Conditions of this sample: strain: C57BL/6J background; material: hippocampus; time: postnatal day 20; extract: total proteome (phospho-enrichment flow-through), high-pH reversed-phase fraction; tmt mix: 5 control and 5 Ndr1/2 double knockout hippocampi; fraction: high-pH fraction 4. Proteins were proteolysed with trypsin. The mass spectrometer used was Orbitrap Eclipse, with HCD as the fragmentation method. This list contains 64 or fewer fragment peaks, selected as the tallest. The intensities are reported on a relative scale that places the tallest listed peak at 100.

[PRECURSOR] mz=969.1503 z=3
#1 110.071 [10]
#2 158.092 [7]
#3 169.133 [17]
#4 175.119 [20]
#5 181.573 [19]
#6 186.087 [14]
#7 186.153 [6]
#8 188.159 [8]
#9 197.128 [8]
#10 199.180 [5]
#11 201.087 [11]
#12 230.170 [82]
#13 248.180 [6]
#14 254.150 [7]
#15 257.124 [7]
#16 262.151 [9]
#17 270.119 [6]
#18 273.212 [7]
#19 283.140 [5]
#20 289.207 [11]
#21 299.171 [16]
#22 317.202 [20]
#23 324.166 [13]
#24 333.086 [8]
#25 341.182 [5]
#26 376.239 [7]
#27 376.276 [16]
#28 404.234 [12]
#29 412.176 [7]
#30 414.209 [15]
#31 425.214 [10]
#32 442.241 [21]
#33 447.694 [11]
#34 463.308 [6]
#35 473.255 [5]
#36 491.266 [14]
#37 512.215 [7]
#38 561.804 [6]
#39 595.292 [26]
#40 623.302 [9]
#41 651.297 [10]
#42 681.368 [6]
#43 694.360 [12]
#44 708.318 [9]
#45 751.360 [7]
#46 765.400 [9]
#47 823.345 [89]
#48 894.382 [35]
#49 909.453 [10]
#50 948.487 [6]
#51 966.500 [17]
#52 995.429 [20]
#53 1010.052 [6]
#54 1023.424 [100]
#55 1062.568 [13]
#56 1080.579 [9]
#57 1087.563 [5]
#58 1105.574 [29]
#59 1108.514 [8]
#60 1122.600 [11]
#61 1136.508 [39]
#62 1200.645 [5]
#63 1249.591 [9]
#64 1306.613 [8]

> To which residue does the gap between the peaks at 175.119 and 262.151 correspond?
The difference is 87.032, which corresponds to serine (S), residue mass 87.032.

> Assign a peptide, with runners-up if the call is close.
[TMT6plex]-SSSC[Carbamidomethyl]GDAELLGQATLPVGSPSRPM[Oxidation]SR
Est. probability: 0.99

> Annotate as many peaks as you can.
158.09 → y1-NH3+
169.13 → internal PV-CO
175.12 → y1+
186.09 → internal GQ
197.13 → internal PV
201.09 → internal AE
230.17 → tag ion
254.15 → internal PVG
257.12 → internal GQA
262.15 → y2+
289.21 → a1+
299.17 → internal LGQ
317.20 → b1+
333.09 → internal C[Carbamidomethyl]GD
341.18 → internal PVGS
376.24 → a2+
404.23 → b2+
442.24 → y4-CH4SO+
473.26 → b3-H2O+
491.27 → b3+
623.30 → a4+
651.30 → b4+
708.32 → b5+
823.35 → b6+
894.38 → b7+
995.43 → a8+
1023.42 → b8+
1108.51 → a9+
1122.60 → y11-CH4SO+
1136.51 → b9+
1249.59 → b10+
1306.61 → b11+

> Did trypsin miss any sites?
Count: 0.

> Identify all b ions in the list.
b1, b2, b3, b4, b5, b6, b7, b8, b9, b10 and b11.